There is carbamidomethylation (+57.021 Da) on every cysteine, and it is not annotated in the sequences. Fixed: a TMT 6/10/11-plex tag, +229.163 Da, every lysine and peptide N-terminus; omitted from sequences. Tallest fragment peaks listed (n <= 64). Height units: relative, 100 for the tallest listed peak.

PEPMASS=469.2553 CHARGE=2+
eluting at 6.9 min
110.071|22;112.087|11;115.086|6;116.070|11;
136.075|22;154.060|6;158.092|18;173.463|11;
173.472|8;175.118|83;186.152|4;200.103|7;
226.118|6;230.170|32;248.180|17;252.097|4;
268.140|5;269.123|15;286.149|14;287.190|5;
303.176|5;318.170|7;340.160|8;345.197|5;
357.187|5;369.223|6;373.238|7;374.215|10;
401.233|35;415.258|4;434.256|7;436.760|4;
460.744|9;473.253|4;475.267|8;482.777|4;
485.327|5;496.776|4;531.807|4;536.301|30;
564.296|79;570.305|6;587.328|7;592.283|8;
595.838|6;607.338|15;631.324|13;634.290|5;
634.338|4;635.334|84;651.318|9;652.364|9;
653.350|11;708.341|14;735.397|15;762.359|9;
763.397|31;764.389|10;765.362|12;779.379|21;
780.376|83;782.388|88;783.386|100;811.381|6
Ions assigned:
b5	635.33
y1	175.12
intact tag	230.17
b6	763.40
y1-NH3	158.09
a5	607.34
a6	735.40
y2-NH3	286.15
R-NH3 immonium	112.09
y6	651.32
precursor-NH3 2+	460.74
b2	434.26
y2	303.18
b1	287.19
y6-NH3	634.29
Potential peptides:
1) GFSGGQR (likely, 65%)
2) another sequence or form (unlikely, 35%)

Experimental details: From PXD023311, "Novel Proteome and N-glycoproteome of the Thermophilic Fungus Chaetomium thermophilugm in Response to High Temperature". Sample from Thermochaetoides thermophila. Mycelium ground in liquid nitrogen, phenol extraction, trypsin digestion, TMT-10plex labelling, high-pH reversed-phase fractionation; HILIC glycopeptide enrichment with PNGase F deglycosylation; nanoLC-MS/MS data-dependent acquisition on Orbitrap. Conditions of this sample: strain: CGMCC 3.17990; material: mycelium; medium: CCM medium; time: 3 days growth; temperature: 30, 50 and 55 °C mixed in one TMT set; fraction: 6. Peptides were generated by digestion with trypsin. The fragmentation method was HCD, and the measurements were made on Q Exactive Plus.